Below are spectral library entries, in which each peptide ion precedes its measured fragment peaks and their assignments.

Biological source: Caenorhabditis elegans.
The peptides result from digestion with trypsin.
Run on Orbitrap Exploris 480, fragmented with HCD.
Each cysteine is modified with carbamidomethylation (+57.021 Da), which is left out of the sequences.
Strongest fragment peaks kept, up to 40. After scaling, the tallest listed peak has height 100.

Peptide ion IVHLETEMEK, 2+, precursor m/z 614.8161
mass=129.102;height=20 y1-H2O,
mass=130.085;height=13 y1-NH3,
mass=143.117;height=21,
mass=147.112;height=23 y1,
mass=171.112;height=25,
mass=175.118;height=11,
mass=185.163;height=25 a2,
mass=213.158;height=12 b2,
mass=249.096;height=13,
mass=251.149;height=11 internal-HL,
mass=258.144;height=10 y2-H2O,
mass=267.108;height=17,
mass=324.128;height=10,
mass=343.159;height=8,
mass=350.217;height=27 b3,
mass=403.225;height=19,
mass=443.241;height=23,
mass=469.274;height=7,
mass=508.736;height=100 y8 2+,
mass=545.265;height=12,
mass=550.772;height=15,
mass=558.270;height=18 y9 2+,
mass=597.286;height=8,
mass=597.780;height=14,
mass=606.291;height=11,
mass=637.283;height=8 y5,
mass=659.380;height=9,
mass=692.333;height=10,
mass=699.414;height=11,
mass=741.322;height=7,
mass=766.324;height=21 y6,
mass=793.376;height=21,
mass=870.372;height=7,
mass=879.409;height=39 y7,
mass=885.472;height=46,
mass=963.484;height=42,
mass=1016.464;height=22 y8,
mass=1057.529;height=19,
mass=1083.550;height=7,
mass=1128.565;height=8
Conf.: confident

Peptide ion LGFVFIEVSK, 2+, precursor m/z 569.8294
mass=120.080;height=100 immonium F,
mass=120.956;height=4,
mass=129.102;height=13 y1-H2O,
mass=130.086;height=6 y1-NH3,
mass=136.075;height=8,
mass=138.648;height=5,
mass=143.118;height=4 a2,
mass=147.112;height=8 y1,
mass=169.133;height=8,
mass=171.112;height=8 b2,
mass=189.573;height=4,
mass=197.128;height=8,
mass=201.122;height=27,
mass=217.081;height=9,
mass=219.148;height=17 internal-FV-CO,
mass=242.148;height=7,
mass=247.142;height=11 internal-FV,
mass=254.148;height=5,
mass=258.144;height=4,
mass=261.155;height=15,
mass=318.180;height=14 b3,
mass=372.177;height=5,
mass=390.203;height=8 internal-FIE,
mass=435.569;height=5,
mass=462.253;height=7 y4,
mass=484.241;height=5,
mass=485.279;height=7,
mass=489.273;height=17,
mass=502.293;height=8,
mass=575.341;height=8 y5,
mass=722.404;height=32 y6,
mass=730.419;height=26,
mass=821.476;height=16 y7,
mass=822.469;height=8,
mass=829.494;height=11,
mass=968.539;height=6 y8,
mass=1025.566;height=17 y9
Conf.: confident

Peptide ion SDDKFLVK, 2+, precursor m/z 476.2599
mass=120.080;height=13 immonium F,
mass=129.101;height=84 y1-H2O,
mass=130.086;height=62 y1-NH3,
mass=136.075;height=36,
mass=147.112;height=100 y1,
mass=157.060;height=24,
mass=175.070;height=21 a2,
mass=175.119;height=7,
mass=203.065;height=29 b2,
mass=226.118;height=9,
mass=230.112;height=8,
mass=244.128;height=14 internal-DK,
mass=246.180;height=23 y2,
mass=249.158;height=16,
mass=261.158;height=8 internal-FL,
mass=317.716;height=9 y5 2+,
mass=318.092;height=7 b3,
mass=339.674;height=7,
mass=359.262;height=8 y3,
mass=375.230;height=43 y6 2+,
mass=432.742;height=23 y7 2+,
mass=446.185;height=14 b4,
mass=467.249;height=7 precursor-H2O 2+,
mass=504.280;height=7 internal-DKFL,
mass=506.330;height=25 y4,
mass=575.243;height=14 b5-H2O,
mass=587.265;height=11,
mass=593.252;height=24 b5,
mass=603.346;height=7,
mass=609.296;height=12,
mass=612.312;height=11,
mass=634.425;height=14 y5,
mass=674.380;height=18,
mass=678.339;height=8 a6,
mass=700.358;height=12,
mass=706.337;height=39 b6,
mass=749.451;height=32 y6,
mass=805.408;height=15 b7,
mass=837.444;height=7,
mass=864.488;height=9
Conf.: confident

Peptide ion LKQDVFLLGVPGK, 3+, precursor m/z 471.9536
mass=120.080;height=62 immonium F,
mass=123.198;height=6,
mass=129.102;height=27 y1-H2O,
mass=130.978;height=8,
mass=136.075;height=20,
mass=147.112;height=18 y1,
mass=154.855;height=6,
mass=159.091;height=9,
mass=171.113;height=23 internal-LG,
mass=173.127;height=10,
mass=181.095;height=9,
mass=187.109;height=6 y2-NH3,
mass=199.105;height=14,
mass=199.181;height=14,
mass=204.133;height=26 y2,
mass=215.138;height=6,
mass=242.183;height=7 b2,
mass=283.175;height=8 y3-H2O,
mass=285.680;height=6 y6 2+,
mass=294.174;height=6,
mass=301.186;height=100 y3,
mass=355.710;height=9,
mass=364.227;height=6,
mass=400.241;height=8,
mass=457.275;height=41 y5,
mass=458.284;height=10,
mass=462.769;height=8,
mass=486.294;height=7,
mass=519.276;height=15,
mass=556.348;height=8,
mass=570.360;height=23 y6,
mass=632.355;height=23,
mass=690.548;height=7,
mass=731.402;height=17 b6,
mass=736.649;height=7,
mass=745.442;height=29,
mass=844.488;height=14 b7,
mass=846.489;height=17,
mass=1364.480;height=7
Conf.: confident